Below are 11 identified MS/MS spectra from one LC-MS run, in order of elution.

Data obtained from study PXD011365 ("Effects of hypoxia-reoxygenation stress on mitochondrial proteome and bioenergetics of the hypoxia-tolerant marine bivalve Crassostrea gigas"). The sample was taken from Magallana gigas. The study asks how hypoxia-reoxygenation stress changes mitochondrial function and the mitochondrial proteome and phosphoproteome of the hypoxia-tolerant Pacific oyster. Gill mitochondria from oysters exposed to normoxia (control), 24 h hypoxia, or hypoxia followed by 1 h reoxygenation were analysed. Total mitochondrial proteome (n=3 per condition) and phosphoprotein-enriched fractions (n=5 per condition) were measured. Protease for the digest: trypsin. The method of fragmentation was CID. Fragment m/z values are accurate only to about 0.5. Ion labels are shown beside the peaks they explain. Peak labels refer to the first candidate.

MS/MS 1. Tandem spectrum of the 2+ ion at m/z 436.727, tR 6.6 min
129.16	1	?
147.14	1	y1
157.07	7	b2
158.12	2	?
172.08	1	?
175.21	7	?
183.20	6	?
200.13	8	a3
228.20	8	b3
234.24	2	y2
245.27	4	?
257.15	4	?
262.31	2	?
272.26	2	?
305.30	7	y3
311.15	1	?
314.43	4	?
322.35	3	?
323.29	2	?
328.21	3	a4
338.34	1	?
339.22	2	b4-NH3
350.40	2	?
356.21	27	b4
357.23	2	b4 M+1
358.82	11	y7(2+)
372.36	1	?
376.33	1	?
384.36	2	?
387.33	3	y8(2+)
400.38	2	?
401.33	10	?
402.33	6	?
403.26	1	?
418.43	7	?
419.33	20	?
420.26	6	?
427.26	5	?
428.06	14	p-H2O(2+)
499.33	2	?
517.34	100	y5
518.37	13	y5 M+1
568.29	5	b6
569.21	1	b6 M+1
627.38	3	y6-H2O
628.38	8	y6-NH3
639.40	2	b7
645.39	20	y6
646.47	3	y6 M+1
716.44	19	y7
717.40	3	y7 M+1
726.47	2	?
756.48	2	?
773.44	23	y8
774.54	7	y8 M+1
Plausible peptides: {"VGAQPDASK": "99%"}
Modifications: none | Molecular formula: C36H61N11O14 | Explained intensity: 74%

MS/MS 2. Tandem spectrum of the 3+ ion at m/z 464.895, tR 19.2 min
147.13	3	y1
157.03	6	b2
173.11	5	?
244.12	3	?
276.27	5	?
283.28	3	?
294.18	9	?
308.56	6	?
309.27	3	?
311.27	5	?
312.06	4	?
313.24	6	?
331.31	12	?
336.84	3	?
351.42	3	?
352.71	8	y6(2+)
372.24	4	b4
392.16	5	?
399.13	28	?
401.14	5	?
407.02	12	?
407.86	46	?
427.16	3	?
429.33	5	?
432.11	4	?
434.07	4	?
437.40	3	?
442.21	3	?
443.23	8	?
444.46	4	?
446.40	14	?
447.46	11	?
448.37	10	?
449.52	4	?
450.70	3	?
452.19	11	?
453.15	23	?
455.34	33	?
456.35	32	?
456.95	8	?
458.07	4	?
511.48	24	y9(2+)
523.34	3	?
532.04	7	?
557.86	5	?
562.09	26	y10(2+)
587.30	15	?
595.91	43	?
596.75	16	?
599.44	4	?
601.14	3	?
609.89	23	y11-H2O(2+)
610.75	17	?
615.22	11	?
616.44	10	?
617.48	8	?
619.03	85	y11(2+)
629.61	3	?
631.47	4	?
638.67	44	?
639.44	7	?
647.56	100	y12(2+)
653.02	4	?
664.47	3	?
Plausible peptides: {"VGNTSTESHGYLK": "99%"}
Modifications: none | Molecular formula: C59H93N17O22 | Explained intensity: 33%

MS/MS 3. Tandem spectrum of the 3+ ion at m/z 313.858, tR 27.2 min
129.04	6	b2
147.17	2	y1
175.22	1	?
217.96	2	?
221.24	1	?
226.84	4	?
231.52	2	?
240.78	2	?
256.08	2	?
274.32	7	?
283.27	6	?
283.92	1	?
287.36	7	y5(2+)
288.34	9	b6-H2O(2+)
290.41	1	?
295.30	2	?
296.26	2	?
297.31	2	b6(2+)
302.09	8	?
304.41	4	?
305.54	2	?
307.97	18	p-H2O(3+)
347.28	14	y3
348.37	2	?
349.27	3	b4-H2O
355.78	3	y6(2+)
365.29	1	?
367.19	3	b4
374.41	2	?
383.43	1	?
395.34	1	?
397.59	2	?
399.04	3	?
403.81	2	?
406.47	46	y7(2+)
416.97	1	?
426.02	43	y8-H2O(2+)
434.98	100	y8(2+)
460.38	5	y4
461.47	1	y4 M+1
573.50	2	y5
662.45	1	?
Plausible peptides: {"AGTHILSIK": "99%"}
Modifications: none | Molecular formula: C42H74N12O12 | Explained intensity: 80%

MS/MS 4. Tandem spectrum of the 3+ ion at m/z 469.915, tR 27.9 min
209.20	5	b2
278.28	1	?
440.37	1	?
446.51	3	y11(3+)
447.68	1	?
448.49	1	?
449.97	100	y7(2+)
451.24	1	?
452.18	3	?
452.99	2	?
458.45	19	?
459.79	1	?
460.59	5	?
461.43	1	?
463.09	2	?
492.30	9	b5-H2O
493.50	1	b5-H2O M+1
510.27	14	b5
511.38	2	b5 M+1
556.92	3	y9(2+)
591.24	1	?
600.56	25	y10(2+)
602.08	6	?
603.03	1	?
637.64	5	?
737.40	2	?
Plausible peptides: {"AHSVDLRPEVER": "90%"}
Modifications: none | Molecular formula: C59H98N20O20 | Explained intensity: 75%

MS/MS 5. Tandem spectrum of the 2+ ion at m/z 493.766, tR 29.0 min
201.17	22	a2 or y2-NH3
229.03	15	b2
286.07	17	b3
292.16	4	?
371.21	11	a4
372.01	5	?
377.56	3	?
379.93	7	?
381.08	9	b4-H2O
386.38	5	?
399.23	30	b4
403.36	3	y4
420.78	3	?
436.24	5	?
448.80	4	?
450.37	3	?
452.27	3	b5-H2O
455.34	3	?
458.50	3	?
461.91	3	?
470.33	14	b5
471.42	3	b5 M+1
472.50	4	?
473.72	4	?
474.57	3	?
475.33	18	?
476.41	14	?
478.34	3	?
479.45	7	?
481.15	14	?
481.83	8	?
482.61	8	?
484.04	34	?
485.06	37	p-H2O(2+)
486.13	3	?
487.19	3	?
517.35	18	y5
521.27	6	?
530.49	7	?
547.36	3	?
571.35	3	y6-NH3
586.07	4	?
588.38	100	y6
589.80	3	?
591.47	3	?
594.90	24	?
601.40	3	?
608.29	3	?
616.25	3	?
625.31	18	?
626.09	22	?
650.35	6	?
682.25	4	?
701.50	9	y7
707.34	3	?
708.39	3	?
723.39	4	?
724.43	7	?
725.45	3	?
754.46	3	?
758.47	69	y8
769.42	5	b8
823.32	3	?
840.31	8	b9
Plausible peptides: {"DLGLANNAAK": "99%"}
Modifications: none | Molecular formula: C41H71N13O15 | Explained intensity: 55%

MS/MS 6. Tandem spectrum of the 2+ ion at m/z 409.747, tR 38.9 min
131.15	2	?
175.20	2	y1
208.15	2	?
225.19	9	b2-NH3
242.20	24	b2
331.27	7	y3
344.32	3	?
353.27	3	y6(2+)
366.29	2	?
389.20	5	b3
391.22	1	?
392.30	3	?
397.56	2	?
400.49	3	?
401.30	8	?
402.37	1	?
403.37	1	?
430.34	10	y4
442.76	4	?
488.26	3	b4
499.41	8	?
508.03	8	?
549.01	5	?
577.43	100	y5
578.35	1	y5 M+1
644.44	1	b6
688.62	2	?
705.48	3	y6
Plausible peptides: {"IQFVGVR": "99%"}
Modifications: none | Molecular formula: C38H63N11O9 | Explained intensity: 76%

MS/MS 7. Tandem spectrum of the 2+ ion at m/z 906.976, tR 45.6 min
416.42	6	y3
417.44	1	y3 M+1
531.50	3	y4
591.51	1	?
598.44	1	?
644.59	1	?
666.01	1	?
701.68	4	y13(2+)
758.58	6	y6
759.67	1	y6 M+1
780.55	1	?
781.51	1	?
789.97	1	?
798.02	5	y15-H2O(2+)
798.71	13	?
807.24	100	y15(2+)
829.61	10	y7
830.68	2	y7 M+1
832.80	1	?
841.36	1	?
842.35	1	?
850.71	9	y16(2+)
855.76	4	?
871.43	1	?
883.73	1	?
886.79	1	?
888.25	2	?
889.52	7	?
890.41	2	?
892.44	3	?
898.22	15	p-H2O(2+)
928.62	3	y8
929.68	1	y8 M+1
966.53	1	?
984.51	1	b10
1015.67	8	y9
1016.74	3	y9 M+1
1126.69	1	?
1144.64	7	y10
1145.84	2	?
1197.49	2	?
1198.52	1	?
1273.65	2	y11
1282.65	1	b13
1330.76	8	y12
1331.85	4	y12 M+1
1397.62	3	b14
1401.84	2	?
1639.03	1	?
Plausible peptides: {"ISPNAGEESVANIDKLR": "99%"}
Modifications: none | Molecular formula: C76H129N23O28 | Explained intensity: 78%

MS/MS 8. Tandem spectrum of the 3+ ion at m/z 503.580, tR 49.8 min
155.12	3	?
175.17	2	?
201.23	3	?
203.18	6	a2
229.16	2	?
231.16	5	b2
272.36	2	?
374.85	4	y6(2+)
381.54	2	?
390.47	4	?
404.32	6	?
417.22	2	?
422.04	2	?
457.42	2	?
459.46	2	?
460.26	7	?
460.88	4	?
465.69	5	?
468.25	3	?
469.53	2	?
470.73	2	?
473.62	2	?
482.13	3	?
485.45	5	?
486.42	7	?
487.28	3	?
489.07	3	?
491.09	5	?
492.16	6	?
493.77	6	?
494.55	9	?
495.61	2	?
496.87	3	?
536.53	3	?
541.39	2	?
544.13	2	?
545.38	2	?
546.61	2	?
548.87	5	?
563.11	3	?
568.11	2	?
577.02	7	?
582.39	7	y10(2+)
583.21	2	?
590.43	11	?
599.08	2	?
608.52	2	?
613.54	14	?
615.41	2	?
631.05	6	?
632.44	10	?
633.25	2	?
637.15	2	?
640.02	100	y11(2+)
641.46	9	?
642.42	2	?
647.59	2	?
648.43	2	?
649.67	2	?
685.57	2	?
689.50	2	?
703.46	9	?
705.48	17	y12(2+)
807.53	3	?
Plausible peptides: {"VMDAKDTPDELFK": "99%"}
Modifications: none | Molecular formula: C66H105N15O23S | Explained intensity: 39%

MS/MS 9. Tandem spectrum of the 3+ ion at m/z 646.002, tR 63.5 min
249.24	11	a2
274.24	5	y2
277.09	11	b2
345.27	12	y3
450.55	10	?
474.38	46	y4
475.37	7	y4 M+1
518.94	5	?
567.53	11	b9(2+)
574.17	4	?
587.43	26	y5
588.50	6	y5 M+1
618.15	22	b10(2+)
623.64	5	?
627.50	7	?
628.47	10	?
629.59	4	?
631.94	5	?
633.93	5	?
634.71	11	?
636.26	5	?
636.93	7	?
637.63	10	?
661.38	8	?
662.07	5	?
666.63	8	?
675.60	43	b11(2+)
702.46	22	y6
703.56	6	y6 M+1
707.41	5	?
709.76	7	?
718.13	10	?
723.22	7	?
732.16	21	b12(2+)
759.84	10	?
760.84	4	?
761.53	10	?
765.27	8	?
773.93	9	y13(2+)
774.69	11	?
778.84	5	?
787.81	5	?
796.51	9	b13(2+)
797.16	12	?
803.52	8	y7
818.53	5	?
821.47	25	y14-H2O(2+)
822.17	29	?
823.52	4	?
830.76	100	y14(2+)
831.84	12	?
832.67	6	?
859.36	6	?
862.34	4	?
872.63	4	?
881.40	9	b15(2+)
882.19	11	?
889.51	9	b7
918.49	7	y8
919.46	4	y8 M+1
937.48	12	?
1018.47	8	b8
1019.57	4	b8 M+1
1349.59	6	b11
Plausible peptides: {"YLLEKEIEDTDIEAVR": "99%"}
Modifications: none | Molecular formula: C85H138N20O31 | Explained intensity: 60%

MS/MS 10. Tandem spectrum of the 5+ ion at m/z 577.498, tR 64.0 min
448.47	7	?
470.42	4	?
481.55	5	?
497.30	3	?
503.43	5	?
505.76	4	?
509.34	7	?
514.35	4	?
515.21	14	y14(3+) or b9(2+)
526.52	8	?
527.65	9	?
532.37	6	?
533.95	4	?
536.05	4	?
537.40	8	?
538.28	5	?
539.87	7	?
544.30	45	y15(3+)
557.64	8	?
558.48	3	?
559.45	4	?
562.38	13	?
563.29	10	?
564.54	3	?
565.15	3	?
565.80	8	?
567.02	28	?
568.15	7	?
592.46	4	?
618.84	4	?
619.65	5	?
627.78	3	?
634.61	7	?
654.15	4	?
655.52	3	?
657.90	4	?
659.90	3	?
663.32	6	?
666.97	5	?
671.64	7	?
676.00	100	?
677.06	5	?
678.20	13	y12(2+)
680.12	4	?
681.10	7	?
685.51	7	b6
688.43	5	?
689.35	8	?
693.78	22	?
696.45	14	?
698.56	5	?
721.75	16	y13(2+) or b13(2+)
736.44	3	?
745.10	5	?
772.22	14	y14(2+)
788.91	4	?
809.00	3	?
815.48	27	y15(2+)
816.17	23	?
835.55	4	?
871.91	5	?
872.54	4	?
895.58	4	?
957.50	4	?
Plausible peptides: {"LASQRELDDLISTSSDVGKNVHELEK": "99%"}
Modifications: none | Molecular formula: C121H203N35O46 | Explained intensity: 23%

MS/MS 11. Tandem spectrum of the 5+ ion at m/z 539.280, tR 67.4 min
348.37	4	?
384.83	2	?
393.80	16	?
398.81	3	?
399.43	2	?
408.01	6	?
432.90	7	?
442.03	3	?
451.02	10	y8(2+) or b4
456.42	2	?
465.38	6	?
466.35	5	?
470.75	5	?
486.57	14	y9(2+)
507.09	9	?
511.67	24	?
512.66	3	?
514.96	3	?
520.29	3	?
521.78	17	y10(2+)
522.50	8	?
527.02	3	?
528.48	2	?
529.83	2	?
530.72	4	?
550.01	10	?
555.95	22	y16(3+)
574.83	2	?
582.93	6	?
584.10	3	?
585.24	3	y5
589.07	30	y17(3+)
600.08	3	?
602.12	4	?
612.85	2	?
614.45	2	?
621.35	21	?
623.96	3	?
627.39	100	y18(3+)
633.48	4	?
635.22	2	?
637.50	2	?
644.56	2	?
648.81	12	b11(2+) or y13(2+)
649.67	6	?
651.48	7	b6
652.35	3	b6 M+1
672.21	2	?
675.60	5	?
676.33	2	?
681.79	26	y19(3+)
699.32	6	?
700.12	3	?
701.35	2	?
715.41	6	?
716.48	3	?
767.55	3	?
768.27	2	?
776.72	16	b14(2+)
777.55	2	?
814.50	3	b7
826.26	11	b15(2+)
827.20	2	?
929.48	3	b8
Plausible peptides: {"VTHLSLYDVMHTPGVAADLSHISTK": "99%"}
Modifications: none | Molecular formula: C119H190N32O37S | Explained intensity: 54%